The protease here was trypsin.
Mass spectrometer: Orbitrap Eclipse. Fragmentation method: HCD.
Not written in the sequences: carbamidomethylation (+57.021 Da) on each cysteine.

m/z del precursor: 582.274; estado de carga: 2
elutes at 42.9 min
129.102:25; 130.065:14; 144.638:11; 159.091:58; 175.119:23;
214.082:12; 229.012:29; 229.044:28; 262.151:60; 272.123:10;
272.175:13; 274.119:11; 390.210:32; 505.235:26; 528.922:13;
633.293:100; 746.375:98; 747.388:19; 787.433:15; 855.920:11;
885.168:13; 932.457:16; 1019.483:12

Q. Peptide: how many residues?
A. Number of residues: 11.

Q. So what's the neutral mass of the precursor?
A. 1162.533 Da, calculated as (m/z − 1.00728) × 2.

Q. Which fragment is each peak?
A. 175.119 y1 +R, 390.210 y4 +GSA, 505.235 y5 +D, 633.293 y6 +Q, 746.375 y7 +L, 932.457 y8 +W, 1019.483 y9 +S, 214.082 b3-18, 274.119 internal-SW, 159.091 imm(W)

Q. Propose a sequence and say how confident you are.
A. GSSWLQDGSAR
Posterior probability: 0.99

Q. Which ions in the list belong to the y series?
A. y1, y4, y5, y6, y7, y8 and y9.

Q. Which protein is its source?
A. Ribosomal protein S6 kinase alpha-4 (RPS6KA4, O75676), residues 670 to 680.